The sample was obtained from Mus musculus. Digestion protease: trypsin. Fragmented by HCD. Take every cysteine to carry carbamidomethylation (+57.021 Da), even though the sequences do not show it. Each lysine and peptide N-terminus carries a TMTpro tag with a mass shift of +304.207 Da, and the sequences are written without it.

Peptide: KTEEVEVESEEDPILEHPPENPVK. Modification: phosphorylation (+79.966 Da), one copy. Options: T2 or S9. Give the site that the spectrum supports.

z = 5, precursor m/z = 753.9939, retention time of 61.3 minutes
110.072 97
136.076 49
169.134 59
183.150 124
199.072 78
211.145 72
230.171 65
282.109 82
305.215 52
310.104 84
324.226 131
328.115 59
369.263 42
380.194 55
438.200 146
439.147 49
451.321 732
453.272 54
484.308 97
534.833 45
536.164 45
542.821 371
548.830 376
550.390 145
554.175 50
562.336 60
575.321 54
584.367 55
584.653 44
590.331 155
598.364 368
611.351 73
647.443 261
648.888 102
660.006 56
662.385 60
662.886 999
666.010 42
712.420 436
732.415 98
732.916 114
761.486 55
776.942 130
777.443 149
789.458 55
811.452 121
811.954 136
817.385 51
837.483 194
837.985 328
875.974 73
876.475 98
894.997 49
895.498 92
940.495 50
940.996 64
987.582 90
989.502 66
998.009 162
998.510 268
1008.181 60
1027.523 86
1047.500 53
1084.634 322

Placement on S9 fits b4++ at 548.830, b6++ at 662.886 and b7++ at 712.420; placement on T2 does not. The location is S9: KTEEVEVES(ph)EEDPILEHPPENPVK.

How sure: 99%
Annotation: 451.32 is y1+, 550.39 is y2+, 647.44 is y3+, 324.23 is y3++, 761.49 is y4+, 987.58 is y6+, 1084.63 is y7+, 542.82 is y7++, 611.35 is y8++, 732.42 is y10++, 837.48 is y12++, 895.00 is y13++, 369.26 is b1++, 484.31 is b3++, 548.83 is b4++, 598.36 is b5++, 662.89 is b6++, 712.42 is b7++, 776.94 is b8++, 811.45 is b9-H3PO4++, 875.97 is b10-H3PO4++, 940.50 is b11-H3PO4++, 998.01 is b12-H3PO4++, 183.15 is PI-CO internal, 211.15 is PI internal, 380.19 is LEH internal, 438.20 is PPEN internal, 453.27 is PILE internal, 590.33 is PILEH internal, 110.07 is imm. H, 305.22 is tag ion, 732.92 is y10++ iso1, 777.44 is b8++ iso1, 811.95 is b9-H3PO4++ iso1, 837.99 is y12++ iso1, 876.48 is b10-H3PO4++ iso1, 895.50 is y13++ iso1, 941.00 is b11-H3PO4++ iso1, 998.51 is b12-H3PO4++ iso1